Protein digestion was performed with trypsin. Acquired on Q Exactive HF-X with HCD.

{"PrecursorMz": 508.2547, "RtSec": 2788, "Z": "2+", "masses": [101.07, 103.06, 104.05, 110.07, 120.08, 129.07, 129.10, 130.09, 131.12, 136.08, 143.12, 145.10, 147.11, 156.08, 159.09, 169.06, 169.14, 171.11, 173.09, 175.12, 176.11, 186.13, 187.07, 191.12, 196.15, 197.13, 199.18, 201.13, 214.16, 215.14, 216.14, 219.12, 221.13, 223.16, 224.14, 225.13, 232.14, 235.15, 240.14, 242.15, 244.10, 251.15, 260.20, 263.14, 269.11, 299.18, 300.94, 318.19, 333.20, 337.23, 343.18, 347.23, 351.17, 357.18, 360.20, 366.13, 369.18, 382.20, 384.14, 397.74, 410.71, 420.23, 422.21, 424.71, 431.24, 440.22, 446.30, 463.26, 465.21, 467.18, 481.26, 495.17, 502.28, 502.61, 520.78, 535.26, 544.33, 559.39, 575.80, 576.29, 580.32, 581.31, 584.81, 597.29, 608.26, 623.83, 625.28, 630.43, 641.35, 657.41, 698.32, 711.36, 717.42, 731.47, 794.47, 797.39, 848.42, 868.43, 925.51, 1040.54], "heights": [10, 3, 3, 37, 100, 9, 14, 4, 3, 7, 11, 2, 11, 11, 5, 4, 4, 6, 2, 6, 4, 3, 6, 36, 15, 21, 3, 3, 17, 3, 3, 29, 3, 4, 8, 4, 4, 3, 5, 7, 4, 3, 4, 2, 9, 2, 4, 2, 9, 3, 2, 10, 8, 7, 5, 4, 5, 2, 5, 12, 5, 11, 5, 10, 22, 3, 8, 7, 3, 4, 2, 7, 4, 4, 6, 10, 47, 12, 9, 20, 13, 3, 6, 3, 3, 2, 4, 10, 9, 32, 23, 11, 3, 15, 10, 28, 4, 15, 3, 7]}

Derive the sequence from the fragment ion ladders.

Charge 2+ and m/z 508.2547 put the neutral mass of the precursor at 1014.495 Da.

Starting from water plus a proton (19.018), the y series reads from the C-terminus:
y1 147.11: +128.09 = K
y2 333.20: +186.09 = W
y3 420.23: +87.03 = S
y4 535.26: +115.03 = D
y5 698.32: +163.06 = Y
y6 797.39: +99.07 = V
y7 868.43: +71.04 = A
The last y ion falls 147.07 short of MH+, which corresponds to F

Here is the b series, read from the N-terminus and starting from a proton (1.007):
b2 219.12: +218.11 = a gap (could be A + F, in either order)
b3 318.19: +99.07 = V

The matched sequence, FAVYDSWK, has a theoretical mass of 1014.481 Da.

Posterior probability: 99%
Identified fragments: y1 at 147.11 | y2 at 333.20 | y3 at 420.23 | y4 at 535.26 | y5 at 698.32 | y6 at 797.39 | y7 at 868.43 | b2 at 219.12 | b3 at 318.19 | y1-H2O at 129.10 | y1-NH3 at 130.09 | a2 at 191.12 | int(YDS) at 366.13 | int(VYDS) at 465.21 | immonium F at 120.08 | immonium Y at 136.08 | immonium W at 159.09
Another precursor seems to contribute: EGVTAIVSIK, charge 2, m/z 508.81; its peaks: b2 at 187.07 | y2 at 260.20 | y3 at 347.23 | y4 at 446.30 | y5 at 559.39 | y6 at 630.43 | y7 at 731.47